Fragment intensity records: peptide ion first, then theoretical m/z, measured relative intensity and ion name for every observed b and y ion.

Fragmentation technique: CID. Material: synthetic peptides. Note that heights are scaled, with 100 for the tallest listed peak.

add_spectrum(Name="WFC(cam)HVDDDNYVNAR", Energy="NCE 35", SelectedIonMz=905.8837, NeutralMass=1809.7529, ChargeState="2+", productMz=[1081.454, 739.310, 730.313, 1180.523, 851.401, 736.374, 1317.582, 966.428, 659.295, 960.367, 1075.394, 845.340, 494.186, 631.245, 1451.568, 622.331, 459.267, 783.309, 360.199, 1477.612, 1352.500, 1189.437, 1636.649, 334.155, 676.754, 1565.611, 426.204, 541.231, 1624.681, 480.687, 538.201, 590.765, 595.222, 726.288], intensity=[100, 71, 54, 54, 43, 37, 37, 29, 21, 19, 18, 14, 11, 10, 9, 8, 8, 8, 8, 7, 7, 4, 4, 4, 3, 3, 1, 1, 1, 1, 1, 1, 1, 1], annotation=["y9", "y12 2+", "b5", "y10", "y7", "y6", "y11", "y8", "y11 2+", "b7", "b8", "b6", "b3", "b4", "b11", "y5", "y4", "b12 2+", "y3", "y12", "b10", "b9", "b13", "b2", "b10 2+", "b12", "y7 2+", "y9 2+", "y13", "b7 2+", "b8 2+", "y10 2+", "b9 2+", "b11 2+"])

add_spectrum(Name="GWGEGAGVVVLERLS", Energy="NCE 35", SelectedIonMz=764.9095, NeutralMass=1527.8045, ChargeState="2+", productMz=[815.499, 712.388, 617.362, 716.430, 971.588, 655.846, 736.399, 504.278, 1099.647, 912.457, 714.321, 1025.542, 813.389, 375.235, 643.359, 1154.584, 914.567, 1285.711, 1042.625, 558.231, 430.172, 615.252, 244.108, 1310.685, 614.848, 1228.690, 486.298, 301.130, 487.194, 550.327, 219.134, 521.816, 1423.769, 408.253], intensity=[100, 88, 75, 67, 64, 63, 41, 39, 38, 35, 29, 25, 24, 23, 19, 18, 18, 12, 11, 9, 8, 8, 5, 5, 5, 5, 3, 3, 3, 2, 1, 1, 1, 1], annotation=["y7", "b14 2+", "y5", "y6", "y9", "b13 2+", "y14 2+", "y4", "y11", "b10", "b8", "b11", "b9", "y3", "y13 2+", "b12", "y8", "y13", "y10", "b6", "b4", "b7", "b2", "b13", "y12 2+", "y12", "y9 2+", "b3", "b5", "y11 2+", "y2", "y10 2+", "b14", "y7 2+"])

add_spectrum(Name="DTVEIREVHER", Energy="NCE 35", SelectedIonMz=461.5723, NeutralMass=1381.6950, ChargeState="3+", productMz=[583.817, 534.283, 469.762, 441.220, 270.648, 217.082, 413.220, 175.119, 445.193, 604.799, 221.114, 843.421, 540.278, 540.289, 304.162, 634.341, 471.748, 422.214, 316.150, 825.433, 669.331, 558.277, 357.693, 942.489, 335.169, 714.378, 938.517], intensity=[100, 64, 17, 16, 11, 9, 8, 4, 4, 4, 3, 3, 3, 3, 3, 2, 2, 1, 1, 1, 1, 1, 1, 1, 1, 1, 1], annotation=["y9 2+", "y8 2+", "y7 2+", "y3", "y4 2+", "b2", "y6 2+", "y1", "b4", "b10 2+", "y3 2+", "b7", "b9 2+", "y4", "y2", "y10 2+", "b8 2+", "b7 2+", "b3", "y6", "y5", "b5", "b6 2+", "b8", "y5 2+", "b6", "y7"])

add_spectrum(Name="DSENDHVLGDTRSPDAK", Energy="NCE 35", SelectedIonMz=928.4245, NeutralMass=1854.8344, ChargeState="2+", productMz=[819.853, 774.410, 870.911, 1082.438, 910.390, 648.339, 1059.543, 797.306, 855.372, 946.459, 762.340, 762.874, 698.238, 1638.699, 1158.611, 1295.670, 967.412, 889.437, 517.262, 670.297, 1426.619, 1339.587, 561.179, 827.395, 713.813, 430.230, 673.363, 705.852, 1183.486, 1523.672, 1524.740, 1410.697, 333.177, 332.109, 445.222, 446.152, 1709.736, 1653.783, 484.209, 579.809, 530.275, 541.723, 473.733, 592.247], intensity=[100, 89, 79, 70, 60, 41, 39, 34, 28, 21, 18, 18, 17, 13, 13, 12, 10, 8, 7, 7, 6, 6, 5, 4, 4, 4, 3, 3, 3, 2, 2, 1, 1, 1, 1, 1, 1, 1, 1, 1, 1, 1, 1, 1], annotation=["b15 2+", "y7", "y16 2+", "b10", "b8", "y12 2+", "y10", "b7", "b16 2+", "y9", "b14 2+", "y14 2+", "b6", "b15", "y11", "y12", "b9", "y8", "y5", "b12 2+", "b13", "b12", "b5", "y15 2+", "b13 2+", "y4", "y6", "y13 2+", "b11", "b14", "y14", "y13", "y3", "b3", "y8 2+", "b4", "b16", "y15", "b9 2+", "y11 2+", "y10 2+", "b10 2+", "y9 2+", "b11 2+"])

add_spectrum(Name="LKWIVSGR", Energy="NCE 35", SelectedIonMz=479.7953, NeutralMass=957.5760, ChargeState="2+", productMz=[717.404, 531.325, 242.186, 418.241, 428.266, 423.253, 319.172, 541.350, 640.418, 232.140, 727.450, 359.206, 175.119, 845.499, 784.472, 266.166, 271.178, 364.229], intensity=[100, 29, 23, 18, 16, 13, 7, 6, 4, 1, 1, 1, 1, 1, 1, 1, 1, 1], annotation=["y6", "y5", "b2", "y4", "b3", "y7 2+", "y3", "b4", "b5", "y2", "b6", "y6 2+", "y1", "y7", "b7", "y5 2+", "b4 2+", "b6 2+"])

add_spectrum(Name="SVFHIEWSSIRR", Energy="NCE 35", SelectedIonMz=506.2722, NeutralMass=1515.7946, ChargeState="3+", productMz=[665.854, 444.304, 592.320, 523.791, 402.727, 467.249, 471.235, 187.108, 713.362, 671.849, 584.319, 175.119, 715.389, 334.176, 618.368, 593.798, 531.336, 266.172, 804.448, 309.688, 450.224, 357.184, 331.220, 899.441, 222.656, 166.114, 236.121, 933.490, 986.473, 1073.505], intensity=[100, 75, 29, 23, 10, 5, 4, 4, 3, 2, 2, 1, 1, 1, 1, 1, 1, 1, 1, 1, 1, 1, 1, 1, 1, 1, 1, 1, 1, 1], annotation=["y10 2+", "y3", "y9 2+", "y8 2+", "y6 2+", "y7 2+", "b4", "b2", "b6", "b11 2+", "b5", "y1", "y11 2+", "b3", "y5", "b10 2+", "y4", "y4 2+", "y6", "y5 2+", "b7 2+", "b6 2+", "y2", "b7", "y3 2+", "y2 2+", "b4 2+", "y7", "b8", "b9"])

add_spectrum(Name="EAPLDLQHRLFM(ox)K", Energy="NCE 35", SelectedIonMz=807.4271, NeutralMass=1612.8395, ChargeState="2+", productMz=[707.387, 734.374, 742.906, 1088.603, 544.805, 767.393, 710.402, 847.461, 975.519, 660.857, 602.319, 1320.706, 904.452, 1173.637, 441.217, 554.301, 294.148, 1060.553, 526.251, 1203.630, 530.780, 639.335, 411.224, 1316.714, 587.322, 424.234, 1467.741, 488.263, 298.140], intensity=[100, 69, 33, 28, 26, 25, 22, 20, 16, 15, 12, 12, 9, 9, 9, 8, 8, 6, 6, 5, 5, 4, 2, 1, 1, 1, 1, 1, 1], annotation=["y11 2+", "b12 2+", "y12 2+", "y8", "y8 2+", "b7", "y5", "y6", "y7", "b11 2+", "y9 2+", "b11", "b8", "b10", "y3", "y4", "y2", "b9", "b5", "y9", "b9 2+", "b6", "b4", "y10", "b10 2+", "y6 2+", "b12", "y7 2+", "b3"])

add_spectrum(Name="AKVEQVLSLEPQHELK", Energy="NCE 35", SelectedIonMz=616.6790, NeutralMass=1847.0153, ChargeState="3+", productMz=[824.949, 751.410, 794.920, 775.415, 376.208, 710.893, 880.452, 260.197, 768.461, 855.493, 428.250, 540.788, 1097.620, 1080.568, 655.377, 851.462, 968.578, 556.309, 549.314, 597.330, 389.239, 654.357, 526.298, 730.399, 299.208, 200.139, 993.536, 1193.652, 497.272, 646.864, 1194.673, 328.192, 661.869, 1292.721, 195.123], intensity=[100, 82, 31, 27, 25, 18, 16, 14, 14, 13, 12, 12, 10, 10, 10, 10, 9, 9, 8, 8, 7, 6, 6, 5, 5, 5, 4, 4, 3, 3, 3, 2, 2, 1, 1], annotation=["y14 2+", "y6", "b14 2+", "y13 2+", "y6 2+", "y12 2+", "y7", "y2", "b7", "b8", "b4", "y9 2+", "b10", "y9", "b6", "b15 2+", "b9", "b5", "b10 2+", "y10 2+", "y3", "y5", "y4", "b13 2+", "b3", "b2", "y8", "y10", "y8 2+", "y11 2+", "b11", "b6 2+", "b12 2+", "y11", "y3 2+"])

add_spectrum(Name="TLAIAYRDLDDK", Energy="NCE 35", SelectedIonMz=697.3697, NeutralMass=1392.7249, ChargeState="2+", productMz=[1132.600, 262.140, 995.479, 904.489, 1247.627, 590.304, 490.251, 924.442, 1179.600, 286.176, 554.785, 1108.563, 1017.573, 761.379, 605.278, 215.139, 789.462, 646.846, 377.167, 399.260, 381.193, 395.235, 498.243, 470.297, 633.361, 509.290, 624.317, 1292.684], intensity=[100, 42, 40, 38, 30, 26, 23, 22, 19, 16, 13, 13, 10, 8, 7, 7, 6, 6, 6, 3, 3, 3, 3, 2, 2, 1, 1, 1], annotation=["b10", "y2", "y8", "b8", "b11", "y10 2+", "y4", "y7", "y10", "b3", "y9 2+", "y9", "b9", "y6", "y5", "b2", "b7", "y11 2+", "y3", "b4", "y6 2+", "b7 2+", "y8 2+", "b5", "b6", "b9 2+", "b11 2+", "y11"])

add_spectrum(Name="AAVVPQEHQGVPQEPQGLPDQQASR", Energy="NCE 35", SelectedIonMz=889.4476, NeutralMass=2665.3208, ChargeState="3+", productMz=[775.882, 1163.562, 1116.580, 933.479, 801.385, 598.805, 1196.602, 735.870, 1470.734, 971.490, 1213.096, 1213.632, 848.426, 663.326, 589.305, 341.218, 825.416, 1341.691, 876.937, 1246.612, 558.793, 1325.644, 986.485, 1167.577, 914.469, 853.926, 1550.756, 1262.631, 1203.096, 566.330, 671.349, 784.397, 1017.511, 1099.549, 1039.519, 832.431, 695.372, 917.956, 960.490, 333.188, 1051.006, 727.355, 704.332, 461.247, 486.249, 401.196, 607.320, 1453.703, 982.005, 262.151, 1115.036, 438.271, 1752.866, 416.719, 457.738, 509.259, 1695.845, 242.150, 1706.846], intensity=[100, 90, 79, 49, 44, 28, 20, 16, 10, 8, 8, 8, 6, 4, 4, 4, 4, 3, 3, 3, 2, 2, 2, 2, 2, 2, 2, 2, 2, 2, 2, 1, 1, 1, 1, 1, 1, 1, 1, 1, 1, 1, 1, 1, 1, 1, 1, 1, 1, 1, 1, 1, 1, 1, 1, 1, 1, 1, 1], annotation=["y14 2+", "y21 2+", "b11", "b18 2+", "y7", "y11 2+", "y11", "b14 2+", "b14", "y9", "y22 2+", "b12", "b16 2+", "y12 2+", "y5", "b4", "y15 2+", "b13", "b17 2+", "b24 2+", "b11 2+", "y12", "y18 2+", "b22 2+", "y8", "y16 2+", "y14", "y23 2+", "b23 2+", "b6", "b13 2+", "b15 2+", "b10", "y10", "b20 2+", "b8", "b7", "y17 2+", "b9", "y3", "y19 2+", "y13 2+", "y6", "y4", "y9 2+", "y7 2+", "b12 2+", "y13", "b19 2+", "y2", "y20 2+", "b5", "b17", "b8 2+", "y8 2+", "b10 2+", "b16", "b3", "y16"])